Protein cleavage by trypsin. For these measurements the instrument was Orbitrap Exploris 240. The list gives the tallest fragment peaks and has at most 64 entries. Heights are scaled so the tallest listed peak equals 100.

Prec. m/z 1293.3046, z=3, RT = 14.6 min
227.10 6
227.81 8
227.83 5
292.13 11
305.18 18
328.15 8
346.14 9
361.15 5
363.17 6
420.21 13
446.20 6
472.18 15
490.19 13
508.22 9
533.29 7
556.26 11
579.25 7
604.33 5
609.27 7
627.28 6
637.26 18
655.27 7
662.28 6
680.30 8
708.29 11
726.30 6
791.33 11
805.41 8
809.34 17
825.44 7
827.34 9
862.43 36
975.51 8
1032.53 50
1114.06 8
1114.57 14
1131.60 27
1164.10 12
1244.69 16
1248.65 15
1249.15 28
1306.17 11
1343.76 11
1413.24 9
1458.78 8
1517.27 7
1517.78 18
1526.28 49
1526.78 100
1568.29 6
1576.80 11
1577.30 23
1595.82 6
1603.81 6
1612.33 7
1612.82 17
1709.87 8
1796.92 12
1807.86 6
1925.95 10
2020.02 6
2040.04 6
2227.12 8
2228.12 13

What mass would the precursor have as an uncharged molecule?
A neutral mass of 3876.892 Da follows from (m/z − 1.00728) × 3.

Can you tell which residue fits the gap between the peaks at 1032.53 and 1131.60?
Subtraction gives 99.07, which matches the residue mass of valine (V) (99.07).

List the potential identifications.
ESFSGFATPETIDGLVSTIESGGHDVIVGLGGGSAIDSAK [almost certain, 99%]

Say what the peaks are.
227.10 (PE internal), 292.13 (FSG internal), 305.18 (y3), 328.15 (TPE internal), 346.14 (b3-H2O), 363.17 (SGFA internal), 420.21 (y4), 490.19 (b5-H2O), 533.29 (y5), 556.26 (PETID internal), 604.33 (y6), 627.28 (a6), 637.26 (b6-H2O), 655.27 (b6), 708.29 (b7-H2O), 805.41 (y9), 809.34 (b8-H2O), 862.43 (y10), 975.51 (y11), 1032.53 (y12), 1114.06 (y24(2+)), 1114.57 (y13-NH3), 1131.60 (y13), 1244.69 (y14), 1248.65 (y27(2+)), 1249.15 (y27(2+) iso1), 1306.17 (y28(2+)), 1343.76 (y15), 1413.24 (y30(2+)), 1458.78 (y16), 1517.27 (y32-H2O(2+)), 1517.78 (y32-NH3(2+)), 1526.28 (y32(2+)), 1526.78 (y32(2+) iso1), 1568.29 (y33-NH3(2+)), 1576.80 (y33(2+)), 1577.30 (y33(2+) iso1), 1603.81 (y34-NH3(2+)), 1612.33 (y34(2+)), 1612.82 (y34(2+) iso1), 1709.87 (y19), 1796.92 (y20), 1925.95 (y21), 2227.12 (y24), 2228.12 (y24 iso1)

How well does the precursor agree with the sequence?
The theoretical value, m/z 1293.3041, yields a relative error of +0.4 ppm.